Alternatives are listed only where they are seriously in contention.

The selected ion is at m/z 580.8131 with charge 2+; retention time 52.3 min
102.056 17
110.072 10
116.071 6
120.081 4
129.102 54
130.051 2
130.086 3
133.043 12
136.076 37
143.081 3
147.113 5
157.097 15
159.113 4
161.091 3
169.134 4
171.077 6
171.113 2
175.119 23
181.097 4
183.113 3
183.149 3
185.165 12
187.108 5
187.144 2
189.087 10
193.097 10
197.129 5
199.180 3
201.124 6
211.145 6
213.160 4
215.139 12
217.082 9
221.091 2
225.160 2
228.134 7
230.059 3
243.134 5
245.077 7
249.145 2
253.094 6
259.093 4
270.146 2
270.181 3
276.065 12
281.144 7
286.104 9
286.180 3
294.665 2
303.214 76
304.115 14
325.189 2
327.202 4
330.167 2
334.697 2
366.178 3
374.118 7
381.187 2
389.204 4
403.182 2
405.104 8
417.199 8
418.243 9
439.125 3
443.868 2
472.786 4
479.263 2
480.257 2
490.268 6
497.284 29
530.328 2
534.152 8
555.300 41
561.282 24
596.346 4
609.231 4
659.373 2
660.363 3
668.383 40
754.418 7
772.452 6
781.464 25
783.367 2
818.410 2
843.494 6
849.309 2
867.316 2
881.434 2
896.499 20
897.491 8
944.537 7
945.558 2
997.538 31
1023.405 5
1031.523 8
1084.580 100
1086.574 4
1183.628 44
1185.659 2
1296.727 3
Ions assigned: y1 at 175.119, y4 at 530.328, y5 at 659.373, y6 at 772.452, y7 at 843.494, y8 at 944.537, b2 at 217.082, a2 at 189.087, imm. E at 102.056
Possible sequences:
#1 SETALELIER, 0.90
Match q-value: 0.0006 | Protein: HPr kinase/phosphorylase (hprK, A0AAE6ITZ5) | Residues: 168-177
Another precursor seems to contribute: GVLGYC[Carbamidomethyl]DEEIVSTDIIHDKR/4 at m/z 580.54, with b2 at 157.097, b3 at 270.181, y2 at 303.214, b4 at 327.202, y3 at 418.243, b5 at 490.268, y4 at 555.300, y5 at 668.383, y6 at 781.464, y7 at 896.499, y8 at 997.538, b9 at 1023.405, y9 at 1084.580, y11 at 1296.727

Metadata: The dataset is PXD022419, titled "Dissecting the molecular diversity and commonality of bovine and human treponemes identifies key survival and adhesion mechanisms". Proteolysis: trypsin. Acquisition was done on Q Exactive.